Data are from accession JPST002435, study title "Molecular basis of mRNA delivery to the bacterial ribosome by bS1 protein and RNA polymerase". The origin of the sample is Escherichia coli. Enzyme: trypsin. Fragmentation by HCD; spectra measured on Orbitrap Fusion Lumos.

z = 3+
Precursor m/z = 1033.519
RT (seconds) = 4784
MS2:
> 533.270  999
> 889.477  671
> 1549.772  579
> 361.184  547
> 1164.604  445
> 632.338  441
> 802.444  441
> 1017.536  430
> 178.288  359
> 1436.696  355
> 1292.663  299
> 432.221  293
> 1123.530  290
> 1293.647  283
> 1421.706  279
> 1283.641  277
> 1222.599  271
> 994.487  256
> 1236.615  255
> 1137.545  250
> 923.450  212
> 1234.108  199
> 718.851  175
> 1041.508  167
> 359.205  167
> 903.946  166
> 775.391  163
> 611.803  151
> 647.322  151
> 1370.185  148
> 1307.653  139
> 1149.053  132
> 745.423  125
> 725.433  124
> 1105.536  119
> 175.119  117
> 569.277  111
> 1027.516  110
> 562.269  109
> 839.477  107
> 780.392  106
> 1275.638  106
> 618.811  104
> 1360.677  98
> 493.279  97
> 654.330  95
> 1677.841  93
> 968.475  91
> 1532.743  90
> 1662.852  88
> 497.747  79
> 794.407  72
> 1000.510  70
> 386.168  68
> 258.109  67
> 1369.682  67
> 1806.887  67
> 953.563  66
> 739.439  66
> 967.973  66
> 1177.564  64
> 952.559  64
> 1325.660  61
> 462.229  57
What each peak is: 175.119 y1 +R, 361.184 y3 +GE, 432.221 y4 +A, 533.270 y5 +T, 632.338 y6 +V, 745.423 y7 +L, 802.444 y8 +G, 889.477 y9 +S, 1017.536 y10 +Q, 1164.604 y11 +F, 1292.663 y12 +Q, 1421.706 y13 +E, 1662.852 y15 +IQ, 493.279 b4, 794.407 b7 +SE[+14.0157]A, 923.450 b8 +E, 462.229 b8++, 994.487 b9 +A, 497.747 b9++, 1137.545 b10 +E[+14.0157], 569.277 b10++, 1236.615 b11 +V, 618.811 b11++, 1307.653 b12 +A, 654.330 b12++, 1436.696 b13 +E, 718.851 b13++, 1549.772 b14 +I, 775.391 b14++, 1677.841 b15 +Q, 1806.887 b16 +E, 903.946 b16++, 967.973 b17++ +Q, 1041.508 b18++ +F, 1105.536 b19++ +Q, 1149.053 b20++ +S, 1177.564 b21++ +G, 1234.108 b22++ +L, 1283.641 b23++ +V, 1369.682 b25++ +TA, 1000.510 y10-NH3, 1275.638 y12-NH3, 1532.743 y14-NH3, 1325.660 b24-NH3++, 1360.677 b25-H2O++, 1027.516 precursor-H2O+++, 258.109 int. QE, 386.168 int. QEQ, 968.475 b17++ isotope, 1370.185 b25++ isotope
Candidates: {"HEIISE[+14.0157]AEAE[+14.0157]VAEIQEQFQSGLVTAGER": 0.35, "HEIISEAE[+14.0157]AE[+14.0157]VAEIQEQFQSGLVTAGER": 0.35, "HEIISE[+14.0157]AEAEVAE[+14.0157]IQEQFQSGLVTAGER": 0.05, "HEIISEAE[+14.0157]AEVAE[+14.0157]IQEQFQSGLVTAGER": 0.05, "none of these": 0.20}
From protein: DNA-directed RNA polymerase subunit beta' (rpoC, P0A8T8) | Position in protein: 651-678 | Species: Escherichia coli | Precursor neutral mass: 3097.535 Da